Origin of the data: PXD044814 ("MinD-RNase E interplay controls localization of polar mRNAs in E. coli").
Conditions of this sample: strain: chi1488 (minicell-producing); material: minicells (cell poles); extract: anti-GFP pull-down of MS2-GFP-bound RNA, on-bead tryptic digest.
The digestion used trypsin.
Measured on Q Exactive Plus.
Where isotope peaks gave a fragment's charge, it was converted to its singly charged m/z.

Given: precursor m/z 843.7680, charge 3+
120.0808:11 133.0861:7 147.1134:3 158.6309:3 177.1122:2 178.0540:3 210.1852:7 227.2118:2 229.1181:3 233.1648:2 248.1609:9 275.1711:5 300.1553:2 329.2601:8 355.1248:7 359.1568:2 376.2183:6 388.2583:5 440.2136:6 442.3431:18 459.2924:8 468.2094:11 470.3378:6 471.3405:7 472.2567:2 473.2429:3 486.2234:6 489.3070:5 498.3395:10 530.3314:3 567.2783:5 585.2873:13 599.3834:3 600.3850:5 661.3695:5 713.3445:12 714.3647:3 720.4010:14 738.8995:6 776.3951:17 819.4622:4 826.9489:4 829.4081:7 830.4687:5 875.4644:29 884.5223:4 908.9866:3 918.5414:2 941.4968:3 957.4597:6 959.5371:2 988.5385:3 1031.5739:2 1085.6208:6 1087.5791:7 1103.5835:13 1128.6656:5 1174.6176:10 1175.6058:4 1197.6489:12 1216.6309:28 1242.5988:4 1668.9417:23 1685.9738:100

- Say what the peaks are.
  147.11 [y1]; 275.17 [y2]; 388.26 [y3]; 459.29 [y4]; 530.33 [y5]; 661.37 [y6]; 776.40 [y7]; 875.46 [y8]; 988.54 [y9]; 1103.58 [y10]; 1174.62 [y11]; 908.99 [y17++]; 486.22 [b4]; 585.29 [b5]; 713.34 [b6]; 957.46 [b8]; 1242.60 [b11]; 355.12 [b3-H2O]; 468.21 [b4-H2O]; 567.28 [b5-H2O]; 300.16 [int(EGL)]; 472.26 [int(VQPF)]; 120.08 [imm(F)]

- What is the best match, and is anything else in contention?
  * EQDLVQPFVEGLADIVDMAAIQK: very strong, 99%

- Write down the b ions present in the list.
  b4, b5, b6, b8 and b11.

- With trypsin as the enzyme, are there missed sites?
  It has none.